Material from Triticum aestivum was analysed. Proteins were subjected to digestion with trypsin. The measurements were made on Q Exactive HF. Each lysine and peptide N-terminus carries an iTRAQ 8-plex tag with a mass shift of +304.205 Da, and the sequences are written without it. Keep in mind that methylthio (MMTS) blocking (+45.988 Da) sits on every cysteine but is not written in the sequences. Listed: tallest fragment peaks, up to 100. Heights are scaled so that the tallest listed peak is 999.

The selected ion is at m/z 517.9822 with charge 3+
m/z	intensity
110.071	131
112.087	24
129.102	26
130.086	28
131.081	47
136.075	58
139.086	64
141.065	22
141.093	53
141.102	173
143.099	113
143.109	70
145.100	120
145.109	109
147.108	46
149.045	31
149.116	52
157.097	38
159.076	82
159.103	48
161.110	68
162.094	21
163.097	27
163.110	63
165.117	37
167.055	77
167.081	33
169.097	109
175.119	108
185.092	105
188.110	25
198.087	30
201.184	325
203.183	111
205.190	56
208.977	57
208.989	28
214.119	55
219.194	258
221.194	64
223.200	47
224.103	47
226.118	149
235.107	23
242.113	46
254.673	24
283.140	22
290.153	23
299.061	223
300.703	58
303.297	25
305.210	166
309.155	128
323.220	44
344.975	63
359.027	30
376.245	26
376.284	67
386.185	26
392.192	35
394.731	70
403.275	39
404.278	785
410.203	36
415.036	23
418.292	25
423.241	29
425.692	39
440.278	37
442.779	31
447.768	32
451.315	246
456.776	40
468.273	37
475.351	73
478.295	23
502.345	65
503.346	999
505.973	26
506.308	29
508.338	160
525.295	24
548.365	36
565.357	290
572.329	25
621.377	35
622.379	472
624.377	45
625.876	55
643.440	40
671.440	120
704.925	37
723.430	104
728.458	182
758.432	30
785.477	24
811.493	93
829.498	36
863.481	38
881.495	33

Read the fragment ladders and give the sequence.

Precursor m/z 517.9822 at 3+ works out to 1550.925 Da neutral mass.

Take water plus a proton (19.018) as the start and read the y series from the C-terminus:
y1 451.315: +432.297 = K(+304.21)
y2 508.338: +57.023 = G
y3 565.357: +57.019 = G
y4 622.379: +57.022 = G
y5 723.430: +101.051 = T
y7 881.495: +158.065 = a gap that could be A + S, or G + T
Mass difference, last y ion to MH+: 670.44 = residues left unassigned

Here is the b series, read from the N-terminus and starting from a proton (1.007):
b1 404.278: +403.271 = V with the terminal +304.21
b2 503.346: +99.068 = V
b4 671.440: +168.094 = a gap that could be A + P
b5 728.458: +57.018 = G
b6 829.498: +101.040 = T

That gives VV<gap 168.094>GTTGGGK; these steps do not settle the rest.

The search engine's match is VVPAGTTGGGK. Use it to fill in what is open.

Gap 168.094 -> PA (168.090)
Its calculated mass is 1550.924 Da, and the precursor gives 1550.925.

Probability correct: 0.99
Peak identities: 131.081 -> int(GT-CO), 141.065 -> int(GT-H2O), 141.102 -> int(PA-CO), 159.076 -> int(GT), 169.097 -> int(PA), 226.118 -> int(PAG), 254.673 -> y2(2+), 305.210 -> tag ion, 376.284 -> a1, 404.278 -> b1, 451.315 -> y1, 475.351 -> a2, 503.346 -> b2, 508.338 -> y2, 525.295 -> y9(2+), 565.357 -> y3, 622.379 -> y4, 643.440 -> a4, 671.440 -> b4, 723.430 -> y5, 728.458 -> b5, 811.493 -> b6-H2O, 829.498 -> b6, 863.481 -> y7-H2O, 881.495 -> y7